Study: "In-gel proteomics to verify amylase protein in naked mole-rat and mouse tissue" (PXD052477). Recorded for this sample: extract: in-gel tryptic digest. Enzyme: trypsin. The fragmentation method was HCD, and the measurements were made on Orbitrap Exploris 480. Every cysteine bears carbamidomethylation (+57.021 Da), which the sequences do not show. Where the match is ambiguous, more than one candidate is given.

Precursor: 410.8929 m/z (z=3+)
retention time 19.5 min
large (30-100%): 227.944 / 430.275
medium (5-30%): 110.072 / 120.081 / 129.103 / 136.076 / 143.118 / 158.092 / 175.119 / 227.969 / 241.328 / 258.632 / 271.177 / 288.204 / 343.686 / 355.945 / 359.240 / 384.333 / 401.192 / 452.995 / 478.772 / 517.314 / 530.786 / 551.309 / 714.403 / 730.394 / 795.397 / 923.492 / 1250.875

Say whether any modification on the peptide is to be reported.
The answer is no.

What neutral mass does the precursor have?
By the relation M = (m/z − 1.00728) × 3, M is 1229.657 Da.

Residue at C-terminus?
Arginine [R].

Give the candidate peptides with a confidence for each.
GLHKDYSAALR - near certain

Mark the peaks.
imm(H) at 110.07, imm(Y) at 136.08, a(2) at 143.12, y(1)-NH3 at 158.09, y(1) at 175.12, y(2)-NH3 at 271.18, y(2) at 288.20, y(3) at 359.24, b(7)++ at 401.19, y(4) at 430.28, y(5) at 517.31, y(9)++ at 530.79, y(7) at 795.40, y(8) at 923.49

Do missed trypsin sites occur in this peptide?
After K4; 1 in total.

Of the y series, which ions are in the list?
y1, y2, y3, y4, y5, y7, y8 and y9.

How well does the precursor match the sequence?
theoretical_mz=410.8912; error=+4.2 ppm.